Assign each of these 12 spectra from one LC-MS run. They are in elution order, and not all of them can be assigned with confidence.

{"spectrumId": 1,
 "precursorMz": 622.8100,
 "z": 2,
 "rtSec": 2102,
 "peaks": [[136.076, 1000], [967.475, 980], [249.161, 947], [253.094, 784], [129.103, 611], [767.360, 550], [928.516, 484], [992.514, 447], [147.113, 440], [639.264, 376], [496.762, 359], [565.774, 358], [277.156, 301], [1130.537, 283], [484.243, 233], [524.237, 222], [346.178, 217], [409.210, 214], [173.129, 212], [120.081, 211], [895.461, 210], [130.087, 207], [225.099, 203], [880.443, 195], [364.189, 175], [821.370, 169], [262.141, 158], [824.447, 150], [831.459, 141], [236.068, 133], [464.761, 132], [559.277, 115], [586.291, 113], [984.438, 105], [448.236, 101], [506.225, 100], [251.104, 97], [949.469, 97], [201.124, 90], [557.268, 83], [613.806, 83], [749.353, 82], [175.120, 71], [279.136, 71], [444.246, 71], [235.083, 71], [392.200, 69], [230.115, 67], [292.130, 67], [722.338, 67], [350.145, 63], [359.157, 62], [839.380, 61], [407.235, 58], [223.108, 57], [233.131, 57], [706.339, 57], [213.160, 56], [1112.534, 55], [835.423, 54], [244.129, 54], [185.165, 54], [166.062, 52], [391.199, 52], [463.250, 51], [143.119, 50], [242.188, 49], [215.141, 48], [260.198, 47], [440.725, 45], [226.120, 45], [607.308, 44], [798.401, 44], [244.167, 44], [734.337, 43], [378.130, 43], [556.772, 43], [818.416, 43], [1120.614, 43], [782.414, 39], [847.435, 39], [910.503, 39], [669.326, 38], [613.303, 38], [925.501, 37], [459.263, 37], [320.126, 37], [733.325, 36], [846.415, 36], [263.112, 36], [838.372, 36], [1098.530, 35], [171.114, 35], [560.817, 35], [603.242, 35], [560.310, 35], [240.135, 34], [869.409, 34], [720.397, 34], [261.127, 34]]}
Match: IYSIKDDFDK with an M+1 precursor (confidence 0.90)
Modified residues: none
Matched peaks:
147.113,y1
262.141,y2
409.210,y3
524.237,y4
639.264,y5
767.360,y6
880.443,y7
440.725,y7++
967.475,y8
484.243,y8++
1130.537,y9
565.774,y9++
277.156,b2
364.189,b3
720.397,b6
835.423,b7
129.103,y1-H2O
130.087,y1-NH3
244.129,y2-H2O
391.199,y3-H2O
506.225,y4-H2O
749.353,y6-H2O
949.469,y8-H2O
1112.534,y9-H2O
556.772,y9-H2O++
346.178,b3-H2O
459.263,b4-H2O
249.161,a2
613.806,prec-NH3++
173.129,SI-CO internal
201.124,SI internal
223.108,YS-CO internal
242.188,IK internal
251.104,YS internal
359.157,KDD internal
378.130,DDF internal
444.246,SIKD internal
120.081,immonium F
136.076,immonium Y

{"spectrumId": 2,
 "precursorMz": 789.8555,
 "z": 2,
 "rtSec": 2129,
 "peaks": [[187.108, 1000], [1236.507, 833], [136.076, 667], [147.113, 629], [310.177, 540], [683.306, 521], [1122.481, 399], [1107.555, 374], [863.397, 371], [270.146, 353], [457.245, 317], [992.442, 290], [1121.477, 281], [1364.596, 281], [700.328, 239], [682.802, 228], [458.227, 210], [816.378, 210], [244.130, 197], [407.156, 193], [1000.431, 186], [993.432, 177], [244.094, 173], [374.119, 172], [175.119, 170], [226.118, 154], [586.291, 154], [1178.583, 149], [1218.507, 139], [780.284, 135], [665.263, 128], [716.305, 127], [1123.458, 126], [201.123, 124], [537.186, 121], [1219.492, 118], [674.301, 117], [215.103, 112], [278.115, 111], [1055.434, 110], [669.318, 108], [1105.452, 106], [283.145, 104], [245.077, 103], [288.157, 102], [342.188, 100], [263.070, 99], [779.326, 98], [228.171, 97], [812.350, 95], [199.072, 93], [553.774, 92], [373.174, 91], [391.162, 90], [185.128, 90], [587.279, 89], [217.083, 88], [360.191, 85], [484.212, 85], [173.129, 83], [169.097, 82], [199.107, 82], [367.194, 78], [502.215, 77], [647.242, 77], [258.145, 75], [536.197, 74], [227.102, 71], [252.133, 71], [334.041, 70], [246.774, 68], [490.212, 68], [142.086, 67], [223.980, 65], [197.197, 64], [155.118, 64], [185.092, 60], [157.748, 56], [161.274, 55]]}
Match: no confident match

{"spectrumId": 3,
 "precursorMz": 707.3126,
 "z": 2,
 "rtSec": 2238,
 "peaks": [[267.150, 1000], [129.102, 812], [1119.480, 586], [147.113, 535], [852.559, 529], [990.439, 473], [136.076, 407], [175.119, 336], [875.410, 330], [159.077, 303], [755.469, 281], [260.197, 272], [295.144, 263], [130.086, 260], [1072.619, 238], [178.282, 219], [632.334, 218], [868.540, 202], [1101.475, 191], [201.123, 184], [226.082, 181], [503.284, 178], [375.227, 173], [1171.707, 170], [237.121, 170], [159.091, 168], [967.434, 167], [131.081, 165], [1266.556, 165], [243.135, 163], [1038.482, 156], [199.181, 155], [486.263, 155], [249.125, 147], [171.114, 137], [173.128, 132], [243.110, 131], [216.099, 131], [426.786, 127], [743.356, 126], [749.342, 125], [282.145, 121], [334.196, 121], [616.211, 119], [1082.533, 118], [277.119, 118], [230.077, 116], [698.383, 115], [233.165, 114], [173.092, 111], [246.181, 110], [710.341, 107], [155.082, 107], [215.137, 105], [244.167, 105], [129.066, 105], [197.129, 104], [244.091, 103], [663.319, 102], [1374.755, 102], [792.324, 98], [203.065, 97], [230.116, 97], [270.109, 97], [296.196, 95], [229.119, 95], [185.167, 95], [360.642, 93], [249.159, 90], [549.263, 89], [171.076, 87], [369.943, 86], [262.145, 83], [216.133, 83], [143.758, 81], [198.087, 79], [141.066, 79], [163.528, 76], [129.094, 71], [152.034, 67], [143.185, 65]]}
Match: FFEN[+0.9840]N[+0.9840]QEQDLK (confidence 0.90); else FFEN[+0.9840]NQ[+0.9840]EQDLK (confidence 0.05)
The site of the modification is ambiguous.
Modified residues: deamidation on N4 and deamidation on N5
Matched peaks for the first candidate:
147.113,y1
260.197,y2
375.227,y3
503.284,y4
875.410,y7
990.439,y8
1119.480,y9
1266.556,y10
295.144,b2
129.102,y1-H2O
130.086,y1-NH3
743.356,y6-NH3
1101.475,y9-H2O
267.150,a2

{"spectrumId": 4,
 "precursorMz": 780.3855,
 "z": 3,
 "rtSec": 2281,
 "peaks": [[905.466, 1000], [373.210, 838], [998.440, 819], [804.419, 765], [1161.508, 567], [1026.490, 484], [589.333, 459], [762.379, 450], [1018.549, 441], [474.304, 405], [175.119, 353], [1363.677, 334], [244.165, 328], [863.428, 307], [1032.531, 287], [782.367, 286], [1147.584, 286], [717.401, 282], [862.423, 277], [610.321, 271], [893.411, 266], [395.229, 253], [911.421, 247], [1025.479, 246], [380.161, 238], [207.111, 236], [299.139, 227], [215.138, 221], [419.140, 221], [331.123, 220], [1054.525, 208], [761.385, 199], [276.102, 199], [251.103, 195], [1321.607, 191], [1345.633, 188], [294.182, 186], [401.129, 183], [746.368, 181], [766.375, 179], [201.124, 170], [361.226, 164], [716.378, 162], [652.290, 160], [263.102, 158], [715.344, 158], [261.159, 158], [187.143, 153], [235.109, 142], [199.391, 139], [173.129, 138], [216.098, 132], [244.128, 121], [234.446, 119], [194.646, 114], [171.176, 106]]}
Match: GAM[+15.9949]TTEQIKN[+0.9840]TELTSQDIVSR (confidence 0.95)
Modified residues: oxidation on M3 and deamidation on N10
Matched peaks:
175.119,y1
361.226,y3
474.304,y4
589.333,y5
717.401,y6
804.419,y7
905.466,y8
1018.549,y9
1147.584,y10
1363.677,y12
1032.531,y18++
761.385,y20+++
276.102,b3
1321.607,b12
1345.633,y12-H2O
652.290,b12-H2O++

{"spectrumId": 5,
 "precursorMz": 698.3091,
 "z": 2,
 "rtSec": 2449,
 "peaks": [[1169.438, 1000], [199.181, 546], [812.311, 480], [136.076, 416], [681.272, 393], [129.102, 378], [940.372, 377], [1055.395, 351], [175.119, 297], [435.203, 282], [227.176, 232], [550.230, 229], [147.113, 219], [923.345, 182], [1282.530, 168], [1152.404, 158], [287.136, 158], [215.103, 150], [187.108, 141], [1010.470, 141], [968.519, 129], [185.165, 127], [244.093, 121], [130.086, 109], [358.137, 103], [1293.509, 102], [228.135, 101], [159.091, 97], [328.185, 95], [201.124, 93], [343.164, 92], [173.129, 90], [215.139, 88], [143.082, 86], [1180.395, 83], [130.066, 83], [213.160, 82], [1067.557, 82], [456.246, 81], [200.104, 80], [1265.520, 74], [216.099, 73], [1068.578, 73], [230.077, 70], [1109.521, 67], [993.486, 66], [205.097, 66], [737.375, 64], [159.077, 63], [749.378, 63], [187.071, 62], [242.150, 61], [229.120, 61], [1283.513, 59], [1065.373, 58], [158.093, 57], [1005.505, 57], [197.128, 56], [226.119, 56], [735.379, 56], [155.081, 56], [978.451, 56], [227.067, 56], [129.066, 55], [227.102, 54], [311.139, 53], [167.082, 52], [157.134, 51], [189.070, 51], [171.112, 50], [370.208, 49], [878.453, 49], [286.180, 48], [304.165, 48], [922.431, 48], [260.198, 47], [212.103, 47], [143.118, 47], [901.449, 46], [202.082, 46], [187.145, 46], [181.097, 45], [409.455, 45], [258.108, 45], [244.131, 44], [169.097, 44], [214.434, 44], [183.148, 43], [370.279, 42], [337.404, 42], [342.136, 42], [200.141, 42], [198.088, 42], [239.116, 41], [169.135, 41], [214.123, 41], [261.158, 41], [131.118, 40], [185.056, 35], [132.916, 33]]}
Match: ILNDQMMN[+0.9840]MER (confidence 0.99)
Modified residues: deamidation on N8
Matched peaks:
175.119,y1
304.165,y2
435.203,y3
550.230,y4
681.272,y5
812.311,y6
940.372,y7
1055.395,y8
1169.438,y9
1282.530,y10
227.176,b2
456.246,b4
158.093,y1-NH3
287.136,y2-NH3
923.345,y7-NH3
1152.404,y9-NH3
199.181,a2
200.141,LN-CO internal
202.082,ND-CO internal
216.099,DQ-CO internal
228.135,LN internal
230.077,ND internal
244.093,DQ internal
343.164,LND internal
358.137,NDQ internal

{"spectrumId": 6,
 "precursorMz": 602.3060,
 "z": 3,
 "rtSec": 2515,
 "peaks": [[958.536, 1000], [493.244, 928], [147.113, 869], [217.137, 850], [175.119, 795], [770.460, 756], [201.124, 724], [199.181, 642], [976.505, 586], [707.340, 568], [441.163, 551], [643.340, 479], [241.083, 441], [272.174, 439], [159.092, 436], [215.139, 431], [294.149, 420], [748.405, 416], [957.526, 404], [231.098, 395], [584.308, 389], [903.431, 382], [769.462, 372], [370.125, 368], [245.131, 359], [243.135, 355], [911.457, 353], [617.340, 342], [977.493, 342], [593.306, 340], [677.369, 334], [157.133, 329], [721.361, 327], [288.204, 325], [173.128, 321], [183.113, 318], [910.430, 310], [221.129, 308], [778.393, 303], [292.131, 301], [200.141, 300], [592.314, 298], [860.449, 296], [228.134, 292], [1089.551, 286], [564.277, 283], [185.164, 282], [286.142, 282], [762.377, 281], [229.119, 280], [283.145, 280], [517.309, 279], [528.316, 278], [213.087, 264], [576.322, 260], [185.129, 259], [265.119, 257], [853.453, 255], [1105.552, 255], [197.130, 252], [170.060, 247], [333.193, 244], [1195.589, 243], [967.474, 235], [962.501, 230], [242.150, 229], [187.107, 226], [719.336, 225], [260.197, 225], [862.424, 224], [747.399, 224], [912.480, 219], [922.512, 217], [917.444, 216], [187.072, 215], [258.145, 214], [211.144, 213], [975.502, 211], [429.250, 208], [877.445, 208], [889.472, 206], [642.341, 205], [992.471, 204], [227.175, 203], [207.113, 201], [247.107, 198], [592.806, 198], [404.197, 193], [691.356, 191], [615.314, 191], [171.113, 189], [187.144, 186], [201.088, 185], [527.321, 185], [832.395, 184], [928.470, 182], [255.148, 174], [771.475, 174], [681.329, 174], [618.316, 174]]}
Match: EEEAIKLDGLN[+0.9840]VAQM[+15.9949]K (confidence 0.99)
Modified residues: deamidation on N11 and oxidation on M15
Matched peaks:
147.113,y1
294.149,y2
493.244,y4
592.314,y5
707.340,y6
877.445,y8
992.471,y9
1105.552,y10
928.470,b8
404.197,y3-H2O
528.316,y5-CH4SO
643.340,y6-CH4SO
241.083,b2-H2O
370.125,b3-H2O
441.163,b4-H2O
967.474,b9-H2O
1195.589,b11-H2O
231.098,a2

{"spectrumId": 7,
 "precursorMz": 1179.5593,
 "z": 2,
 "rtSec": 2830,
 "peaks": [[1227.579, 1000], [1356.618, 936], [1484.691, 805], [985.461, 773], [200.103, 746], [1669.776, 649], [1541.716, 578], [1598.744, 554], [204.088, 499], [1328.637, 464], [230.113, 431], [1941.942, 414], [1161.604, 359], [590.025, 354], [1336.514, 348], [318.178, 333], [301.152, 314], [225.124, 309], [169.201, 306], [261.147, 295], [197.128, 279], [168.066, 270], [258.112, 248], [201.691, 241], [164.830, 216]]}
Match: ELDDLNERLEEQGGATQAQIE (confidence 0.90)
Modified residues: none | Specificity: one end was not made by the enzyme
Matched peaks:
261.147,y2
985.461,b8
1227.579,b10
1356.618,b11
1484.691,b12
1541.716,b13
1598.744,b14
1669.776,b15
225.124,b2-H2O
1328.637,a11
200.103,QA internal
230.113,TQ internal
258.112,EQ internal
301.152,ATQ internal

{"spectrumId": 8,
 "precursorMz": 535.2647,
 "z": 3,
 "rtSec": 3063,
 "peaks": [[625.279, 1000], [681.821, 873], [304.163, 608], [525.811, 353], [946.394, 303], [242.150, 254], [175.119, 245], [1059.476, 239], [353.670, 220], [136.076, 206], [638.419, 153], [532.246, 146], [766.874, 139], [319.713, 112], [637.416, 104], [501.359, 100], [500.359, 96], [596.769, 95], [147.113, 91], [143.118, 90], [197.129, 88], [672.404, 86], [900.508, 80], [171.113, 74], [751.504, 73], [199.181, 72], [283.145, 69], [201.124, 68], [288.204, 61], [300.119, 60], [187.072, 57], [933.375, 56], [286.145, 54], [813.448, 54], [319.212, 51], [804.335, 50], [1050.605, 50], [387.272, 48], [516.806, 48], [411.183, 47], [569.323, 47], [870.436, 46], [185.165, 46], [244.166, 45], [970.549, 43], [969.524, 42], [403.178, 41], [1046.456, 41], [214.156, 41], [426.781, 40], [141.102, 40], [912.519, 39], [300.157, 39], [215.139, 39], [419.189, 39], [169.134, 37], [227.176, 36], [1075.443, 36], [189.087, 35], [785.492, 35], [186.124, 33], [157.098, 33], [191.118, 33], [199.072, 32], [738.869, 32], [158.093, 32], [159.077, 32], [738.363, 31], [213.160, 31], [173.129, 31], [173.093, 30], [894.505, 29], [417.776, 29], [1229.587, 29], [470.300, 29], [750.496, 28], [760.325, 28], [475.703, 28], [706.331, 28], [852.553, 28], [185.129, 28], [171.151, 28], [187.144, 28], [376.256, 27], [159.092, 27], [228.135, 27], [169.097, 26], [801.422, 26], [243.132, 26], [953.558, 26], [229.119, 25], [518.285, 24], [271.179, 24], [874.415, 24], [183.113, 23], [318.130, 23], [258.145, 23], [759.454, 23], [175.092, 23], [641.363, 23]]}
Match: unidentified

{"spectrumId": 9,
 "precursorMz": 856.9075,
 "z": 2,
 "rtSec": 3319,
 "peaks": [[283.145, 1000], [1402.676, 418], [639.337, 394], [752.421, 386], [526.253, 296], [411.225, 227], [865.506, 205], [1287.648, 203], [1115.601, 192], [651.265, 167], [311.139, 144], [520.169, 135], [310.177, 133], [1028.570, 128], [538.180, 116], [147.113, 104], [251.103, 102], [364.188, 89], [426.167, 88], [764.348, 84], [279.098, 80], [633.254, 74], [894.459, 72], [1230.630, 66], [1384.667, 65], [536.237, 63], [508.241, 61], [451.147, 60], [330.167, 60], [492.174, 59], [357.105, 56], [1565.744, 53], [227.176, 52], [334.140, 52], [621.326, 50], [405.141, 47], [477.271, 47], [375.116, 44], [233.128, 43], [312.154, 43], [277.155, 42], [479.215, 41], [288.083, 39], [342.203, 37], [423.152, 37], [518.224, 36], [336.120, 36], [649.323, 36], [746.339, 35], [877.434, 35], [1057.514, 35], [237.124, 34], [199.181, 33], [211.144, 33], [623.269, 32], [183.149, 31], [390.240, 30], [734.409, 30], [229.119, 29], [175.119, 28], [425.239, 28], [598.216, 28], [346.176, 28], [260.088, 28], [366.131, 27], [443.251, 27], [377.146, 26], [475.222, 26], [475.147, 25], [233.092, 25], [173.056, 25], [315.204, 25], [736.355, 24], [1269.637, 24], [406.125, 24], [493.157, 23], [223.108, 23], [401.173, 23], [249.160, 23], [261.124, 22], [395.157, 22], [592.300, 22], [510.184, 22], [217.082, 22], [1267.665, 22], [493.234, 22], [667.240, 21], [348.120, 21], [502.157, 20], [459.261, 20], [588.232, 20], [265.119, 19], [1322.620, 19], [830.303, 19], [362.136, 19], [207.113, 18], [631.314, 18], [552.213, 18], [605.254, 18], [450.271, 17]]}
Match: FYN[+0.9840]GDSYIILN[+0.9840]TYK (confidence 0.99)
Modified residues: deamidation on N3 and deamidation on N11
Matched peaks:
147.113,y1
310.177,y2
411.225,y3
526.253,y4
639.337,y5
752.421,y6
865.506,y7
1028.570,y8
1115.601,y9
1230.630,y10
1287.648,y11
1402.676,y12
1565.744,y13
311.139,b2
426.167,b3
598.216,b5
508.241,y4-H2O
621.326,y5-H2O
734.409,y6-H2O
1269.637,y11-H2O
1384.667,y12-H2O
667.240,b6-H2O
830.303,b7-H2O
283.145,a2
173.056,N[+0.9840]G internal
199.181,II-CO internal
217.082,N[+0.9840]T internal
223.108,SY-CO internal
227.176,II internal
229.119,LN[+0.9840] internal
233.092,SY-H2O internal
237.124,TY-CO internal
249.160,YI-CO internal
251.103,SY internal
260.088,GDS internal
265.119,TY internal
277.155,YI internal
279.098,YN[+0.9840] internal
288.083,N[+0.9840]GD internal
312.154,LN[+0.9840]T-H2O internal
330.167,LN[+0.9840]T internal
336.120,YN[+0.9840]G internal
342.203,ILN[+0.9840] internal
346.176,SYI-H2O internal
348.120,DSY-H2O internal
364.188,SYI internal
366.131,DSY internal
375.116,N[+0.9840]GDS internal
390.240,YII internal
423.152,GDSY internal
443.251,ILN[+0.9840]T internal
451.147,YN[+0.9840]GD internal
477.271,SYII internal
479.215,DSYI internal
493.234,LN[+0.9840]TY internal

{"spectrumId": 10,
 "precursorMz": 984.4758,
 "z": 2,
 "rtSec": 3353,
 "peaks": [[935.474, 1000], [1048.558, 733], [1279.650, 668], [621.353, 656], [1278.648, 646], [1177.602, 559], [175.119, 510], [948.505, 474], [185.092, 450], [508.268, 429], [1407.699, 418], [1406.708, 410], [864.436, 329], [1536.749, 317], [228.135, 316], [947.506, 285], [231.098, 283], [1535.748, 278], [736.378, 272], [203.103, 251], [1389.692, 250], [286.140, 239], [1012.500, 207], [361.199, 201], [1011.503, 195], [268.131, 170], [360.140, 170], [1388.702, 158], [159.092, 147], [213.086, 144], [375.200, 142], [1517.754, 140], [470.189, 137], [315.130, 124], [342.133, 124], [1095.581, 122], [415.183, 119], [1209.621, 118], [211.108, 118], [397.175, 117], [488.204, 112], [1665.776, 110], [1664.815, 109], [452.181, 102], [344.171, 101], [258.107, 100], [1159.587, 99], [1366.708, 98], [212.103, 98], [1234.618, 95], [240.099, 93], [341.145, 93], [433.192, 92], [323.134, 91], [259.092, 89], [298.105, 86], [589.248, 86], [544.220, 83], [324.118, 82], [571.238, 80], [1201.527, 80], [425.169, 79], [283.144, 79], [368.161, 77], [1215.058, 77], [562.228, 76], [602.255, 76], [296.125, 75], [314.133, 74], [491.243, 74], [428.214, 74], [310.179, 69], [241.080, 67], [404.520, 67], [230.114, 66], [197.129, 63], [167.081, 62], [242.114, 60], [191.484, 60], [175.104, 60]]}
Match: TTTQ[+0.9840]Q[+0.9840]QTEIAQDIFWR (confidence 0.98)
Modified residues: deamidation on Q4 and deamidation on Q5
Matched peaks:
175.119,y1
361.199,y2
508.268,y3
621.353,y4
736.378,y5
864.436,y6
935.474,y7
1048.558,y8
1177.602,y9
1278.648,y10
1406.708,y11
1535.748,y12
203.103,b2
433.192,b4
344.171,y2-NH3
491.243,y3-NH3
1159.587,y9-H2O
1388.702,y11-H2O
1389.692,y11-NH3
185.092,b2-H2O
286.140,b3-H2O
415.183,b4-H2O
544.220,b5-H2O
212.103,QT-H2O internal
213.086,TQ[+0.9840]-H2O internal
230.114,QT internal
231.098,TQ[+0.9840] internal
258.107,Q[+0.9840]Q internal
259.092,Q[+0.9840]Q[+0.9840] internal
315.130,AQD internal
360.140,TQ[+0.9840]Q[+0.9840] internal
428.214,IAQD internal
159.092,immonium W
1279.650,y10 isotope
1536.749,y12 isotope

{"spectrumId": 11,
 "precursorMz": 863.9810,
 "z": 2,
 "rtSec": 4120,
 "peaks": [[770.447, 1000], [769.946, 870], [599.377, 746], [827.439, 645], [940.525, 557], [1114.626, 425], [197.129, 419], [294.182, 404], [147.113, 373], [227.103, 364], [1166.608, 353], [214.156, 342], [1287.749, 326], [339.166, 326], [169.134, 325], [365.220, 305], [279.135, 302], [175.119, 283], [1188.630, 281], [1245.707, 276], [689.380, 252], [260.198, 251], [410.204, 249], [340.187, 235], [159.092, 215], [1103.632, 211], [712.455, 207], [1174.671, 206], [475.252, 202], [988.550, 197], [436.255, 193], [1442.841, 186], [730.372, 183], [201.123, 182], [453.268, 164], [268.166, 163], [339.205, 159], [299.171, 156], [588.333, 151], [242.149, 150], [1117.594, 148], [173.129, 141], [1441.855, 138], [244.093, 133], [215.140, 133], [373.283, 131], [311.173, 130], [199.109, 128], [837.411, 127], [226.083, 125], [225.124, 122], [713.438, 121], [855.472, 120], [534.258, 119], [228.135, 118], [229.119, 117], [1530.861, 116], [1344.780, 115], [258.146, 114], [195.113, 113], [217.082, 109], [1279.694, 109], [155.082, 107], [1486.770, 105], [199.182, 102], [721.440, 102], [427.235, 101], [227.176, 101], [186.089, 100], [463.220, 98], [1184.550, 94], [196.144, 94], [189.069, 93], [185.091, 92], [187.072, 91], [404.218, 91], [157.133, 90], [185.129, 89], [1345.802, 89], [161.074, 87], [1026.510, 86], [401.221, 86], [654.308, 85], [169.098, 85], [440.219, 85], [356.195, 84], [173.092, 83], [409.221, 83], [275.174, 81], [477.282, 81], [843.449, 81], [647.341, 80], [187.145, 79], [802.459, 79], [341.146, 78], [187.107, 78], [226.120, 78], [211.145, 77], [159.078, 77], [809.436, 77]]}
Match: GMPPVAAYLN[+0.9840]IPEIIK (confidence 0.95)
Modified residues: deamidation on N10
Matched peaks:
147.113,y1
260.198,y2
373.283,y3
599.377,y5
712.455,y6
1103.632,y9
1174.671,y10
1245.707,y11
1344.780,y12
769.946,y14++
189.069,b2
161.074,a2
855.472,prec-NH3++
242.149,VAA internal
268.166,PVA internal
294.182,PPV internal
339.205,PVAA internal
340.187,IPE internal
365.220,PPVA internal
436.255,PPVAA internal
453.268,IPEI internal
463.220,AYLN[+0.9840] internal
770.447,y14++ isotope

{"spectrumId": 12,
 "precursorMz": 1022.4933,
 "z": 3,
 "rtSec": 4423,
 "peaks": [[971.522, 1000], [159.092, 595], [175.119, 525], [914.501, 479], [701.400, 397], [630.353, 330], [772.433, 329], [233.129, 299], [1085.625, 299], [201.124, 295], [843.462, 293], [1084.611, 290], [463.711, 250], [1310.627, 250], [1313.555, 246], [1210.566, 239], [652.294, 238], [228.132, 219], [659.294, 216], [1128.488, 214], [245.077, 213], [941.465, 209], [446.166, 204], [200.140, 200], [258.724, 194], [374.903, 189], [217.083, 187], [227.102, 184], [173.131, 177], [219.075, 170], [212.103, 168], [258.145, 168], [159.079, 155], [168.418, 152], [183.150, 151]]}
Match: GSDWVNPEDPN[+0.9840]VIAEN[+0.9840]ELLGAAAAIEAAAR (confidence 0.25); else GSDWVN[+0.9840]PEDPN[+0.9840]VIAENELLGAAAAIEAAAR (confidence 0.25); else GSDWVN[+0.9840]PEDPNVIAEN[+0.9840]ELLGAAAAIEAAAR (confidence 0.25); else another sequence or form (confidence 0.25)
The site of the modification is ambiguous.
Matched peaks for the first candidate:
175.119,y1
630.353,y6
701.400,y7
772.433,y8
843.462,y9
914.501,y10
971.522,y11
1084.611,y12
446.166,b4
212.103,NP internal
217.083,ED-CO internal
227.102,PE internal
245.077,ED internal
159.092,immonium W

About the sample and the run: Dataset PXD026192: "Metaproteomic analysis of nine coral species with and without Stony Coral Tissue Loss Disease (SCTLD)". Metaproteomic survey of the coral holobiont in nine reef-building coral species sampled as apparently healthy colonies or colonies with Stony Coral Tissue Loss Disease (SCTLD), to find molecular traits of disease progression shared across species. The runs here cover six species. Experimental condition: organism: Pseudodiploria clivosa; material: coral nubbin (tissue with skeleton). The peptides result from digestion with trypsin. The data come from Orbitrap Fusion Lumos.